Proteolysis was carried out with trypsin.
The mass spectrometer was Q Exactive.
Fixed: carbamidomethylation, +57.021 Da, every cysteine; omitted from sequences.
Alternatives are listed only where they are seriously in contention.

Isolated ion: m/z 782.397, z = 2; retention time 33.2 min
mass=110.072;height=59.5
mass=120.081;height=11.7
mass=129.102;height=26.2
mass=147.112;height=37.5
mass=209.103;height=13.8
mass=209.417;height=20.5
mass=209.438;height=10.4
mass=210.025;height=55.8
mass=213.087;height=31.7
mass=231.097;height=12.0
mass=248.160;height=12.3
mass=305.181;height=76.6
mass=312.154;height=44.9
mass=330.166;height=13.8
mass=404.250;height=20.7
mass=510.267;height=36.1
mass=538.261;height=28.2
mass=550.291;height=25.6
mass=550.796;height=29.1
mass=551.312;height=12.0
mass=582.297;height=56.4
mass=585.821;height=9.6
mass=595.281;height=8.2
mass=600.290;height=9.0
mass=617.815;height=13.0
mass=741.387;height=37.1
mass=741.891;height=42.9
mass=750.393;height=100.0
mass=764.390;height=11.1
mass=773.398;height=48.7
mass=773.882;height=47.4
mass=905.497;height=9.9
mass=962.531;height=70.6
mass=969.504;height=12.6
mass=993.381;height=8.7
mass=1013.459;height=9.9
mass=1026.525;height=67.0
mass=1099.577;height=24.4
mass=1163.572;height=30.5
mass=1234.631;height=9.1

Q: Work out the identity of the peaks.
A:
110.072: imm(H)
120.081: imm(F)
129.102: y1-H2O
147.112: y1
209.103: AH internal
213.087: b2-H2O
231.097: b2
248.160: y2
305.181: y3
312.154: b3-H2O
330.166: b3
404.250: y4
510.267: a5
538.261: b5
551.312: y5
582.297: y11++
595.281: b6
617.815: y12++
750.393: precursor-CH4SO++
773.882: precursor-NH3++
962.531: y10-CH4SO
969.504: y9
1026.525: y10
1234.631: y12

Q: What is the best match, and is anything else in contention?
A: ETVAHGGTIM[Oxidation]FVGTK [0.99]